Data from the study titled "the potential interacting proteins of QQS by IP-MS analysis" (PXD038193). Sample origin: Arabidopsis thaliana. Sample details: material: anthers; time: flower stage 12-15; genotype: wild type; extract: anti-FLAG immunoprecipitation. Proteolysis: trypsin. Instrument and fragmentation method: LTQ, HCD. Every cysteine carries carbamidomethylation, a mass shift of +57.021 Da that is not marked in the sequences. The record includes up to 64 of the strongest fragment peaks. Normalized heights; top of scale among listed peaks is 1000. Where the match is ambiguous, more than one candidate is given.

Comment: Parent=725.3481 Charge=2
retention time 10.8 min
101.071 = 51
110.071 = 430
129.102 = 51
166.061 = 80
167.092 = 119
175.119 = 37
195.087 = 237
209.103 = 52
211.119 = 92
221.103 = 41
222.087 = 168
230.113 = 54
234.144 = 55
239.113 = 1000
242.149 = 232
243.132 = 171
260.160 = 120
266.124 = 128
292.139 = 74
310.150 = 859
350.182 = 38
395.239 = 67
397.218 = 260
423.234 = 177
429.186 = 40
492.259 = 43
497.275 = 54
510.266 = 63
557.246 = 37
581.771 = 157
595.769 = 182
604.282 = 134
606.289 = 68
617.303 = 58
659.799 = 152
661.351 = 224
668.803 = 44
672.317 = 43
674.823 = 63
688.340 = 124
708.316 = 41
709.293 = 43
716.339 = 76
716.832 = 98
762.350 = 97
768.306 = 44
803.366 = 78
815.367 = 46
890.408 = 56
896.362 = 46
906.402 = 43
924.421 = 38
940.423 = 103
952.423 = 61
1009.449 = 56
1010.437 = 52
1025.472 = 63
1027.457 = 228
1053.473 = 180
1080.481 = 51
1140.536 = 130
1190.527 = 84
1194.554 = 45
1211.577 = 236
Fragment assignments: y2 +QL (260.160); y3 +H (397.218); y5 +GY (617.303); y6 +A (688.340); y7 +D (803.366); y8 +H (940.423); y9 +S (1027.457); y10 +I (1140.536); y11 +A (1211.577); y11(2+) (606.289); y12(2+) +H (674.823); b2 +TH (239.113); b3 +A (310.150); b4 +I (423.234); b5 +S (510.266); b7 +HD (762.350); b9 +AG (890.408); b10 +Y (1053.473); b11 +H (1190.527); b11(2+) (595.769); b12(2+) +Q (659.799); y2-18 (242.149); y2-17 (243.132); y9-18 (1009.449); y9-17 (1010.437); y11-17 (1194.554); b2-18 (221.103); b3-18 (292.139); b5-18 (492.259); a2 (211.119); a4 (395.239); a10 (1025.472); precursor-18(2+) (716.339); precursor-17(2+) (716.832); int HA (209.103); int HQ (266.124); int YHQ (429.186); imm. Q (101.071); imm. H (110.071)
Call: THAISHDAGYHQL (prob. 99%)
Modified residues: none
Precursor error: +1.4 ppm
Intensity explained: 76%
Precursor neutral mass: 1448.682 Da
Cleavage: one end was not made by the enzyme
Order not shown by the fragments: none